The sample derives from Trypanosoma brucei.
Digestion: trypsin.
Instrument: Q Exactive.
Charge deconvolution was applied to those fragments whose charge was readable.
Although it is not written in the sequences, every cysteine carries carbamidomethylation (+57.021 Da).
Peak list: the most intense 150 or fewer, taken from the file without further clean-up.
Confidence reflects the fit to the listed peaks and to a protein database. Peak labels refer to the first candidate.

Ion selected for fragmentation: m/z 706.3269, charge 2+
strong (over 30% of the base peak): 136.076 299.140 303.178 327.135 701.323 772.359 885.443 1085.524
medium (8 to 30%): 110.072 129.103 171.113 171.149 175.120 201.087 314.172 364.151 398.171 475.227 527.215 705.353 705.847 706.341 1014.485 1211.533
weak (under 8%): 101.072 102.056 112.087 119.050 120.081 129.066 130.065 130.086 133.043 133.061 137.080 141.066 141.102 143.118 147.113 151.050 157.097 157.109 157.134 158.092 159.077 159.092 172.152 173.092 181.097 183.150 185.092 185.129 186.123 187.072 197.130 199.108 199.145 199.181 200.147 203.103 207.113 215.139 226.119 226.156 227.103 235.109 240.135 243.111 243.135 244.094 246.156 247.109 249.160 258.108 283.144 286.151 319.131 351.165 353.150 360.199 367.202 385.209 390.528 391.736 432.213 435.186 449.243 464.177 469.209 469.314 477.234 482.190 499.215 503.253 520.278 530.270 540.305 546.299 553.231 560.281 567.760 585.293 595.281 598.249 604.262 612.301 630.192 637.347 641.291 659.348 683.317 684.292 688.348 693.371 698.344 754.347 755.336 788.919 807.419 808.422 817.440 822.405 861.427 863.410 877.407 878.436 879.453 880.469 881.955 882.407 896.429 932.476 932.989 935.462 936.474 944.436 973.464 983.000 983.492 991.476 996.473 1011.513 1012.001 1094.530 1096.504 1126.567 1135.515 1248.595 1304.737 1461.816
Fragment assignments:
701.323 y6
136.076 imm Y
772.359 y7
299.140 a2
1085.524 y10
303.178 y2
327.135 b2
885.443 y8
398.171 b3
1014.485 y9
527.215 b4
364.151 int(YAE)
175.120 y1
475.227 y4
314.172 int(AEI)
201.087 int(AE)
235.109 int(YA)
102.056 imm E
684.292 y6-NH3
215.139 int(EI-CO)
137.080 imm Y isotope
477.234 int(YAEI)
157.134 int(IA-CO)
755.336 y7-NH3
351.165 y6 2+
101.072 imm Q
207.113 int(YA-CO)
185.129 int(IA)
996.473 y9-H2O
173.092 int(AE-CO)
243.135 int(EI)
683.317 y6-H2O
754.347 y7-H2O
187.072 int(EG)
286.151 y2-NH3
385.209 int(AEIA)
199.108 int(PE-CO)
227.103 int(PE)
158.092 y1-NH3
159.077 int(EG-CO)
1248.595 y11
157.109 y1-H2O
112.087 imm R-NH3
244.094 int(DQ)
Best match: YYAEIAPEGDQR, probability 0.99
Monoisotopic mass: 1410.6416 Da; Explained intensity: 72%; Bonds covered: 9 of 11; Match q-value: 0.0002; Source protein: 14-3-3-like protein, putative (Tb11.01.1290, Q383X6); Residues: 158-169; Species: Trypanosoma brucei; Precursor neutral mass: 1410.639 Da